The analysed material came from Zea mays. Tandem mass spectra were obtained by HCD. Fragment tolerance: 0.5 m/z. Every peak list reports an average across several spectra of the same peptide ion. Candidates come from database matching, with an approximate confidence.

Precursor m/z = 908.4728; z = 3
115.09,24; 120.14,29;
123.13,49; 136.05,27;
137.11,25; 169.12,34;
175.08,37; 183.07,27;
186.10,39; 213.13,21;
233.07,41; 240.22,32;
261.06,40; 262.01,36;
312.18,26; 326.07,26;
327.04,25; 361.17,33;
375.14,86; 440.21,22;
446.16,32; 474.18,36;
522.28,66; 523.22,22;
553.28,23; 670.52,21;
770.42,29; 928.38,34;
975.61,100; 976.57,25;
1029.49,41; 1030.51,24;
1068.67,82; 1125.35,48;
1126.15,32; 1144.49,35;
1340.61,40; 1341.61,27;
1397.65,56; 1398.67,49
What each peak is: imm. F at 120.14, y1 at 175.08, y3^2+ at 213.13, a2 at 233.07, b2 at 261.06, y2 at 312.18, b3 at 375.14, b4 at 474.18, y4 at 522.28, y4 isotope at 523.22, y12^2+ at 670.52, y6 at 770.42, y8 at 928.38, y9 at 1029.49, y9 isotope at 1030.51, y20^2+ at 1068.67, y21^2+ at 1125.35, y10 at 1144.49, y12 at 1340.61, y12 isotope at 1341.61, y13 at 1397.65, y13 isotope at 1398.67
Peptide candidates:
1. IFNVLGEPIDN[Deamidated]LGPVDTSATFPIHR | 98%
Modified residues: deamidation on N11 | Formula: C124H191N31O38 | Order not shown by the fragments: I1-F2, G6-L12, P14-V15, S18-A19, T20-F21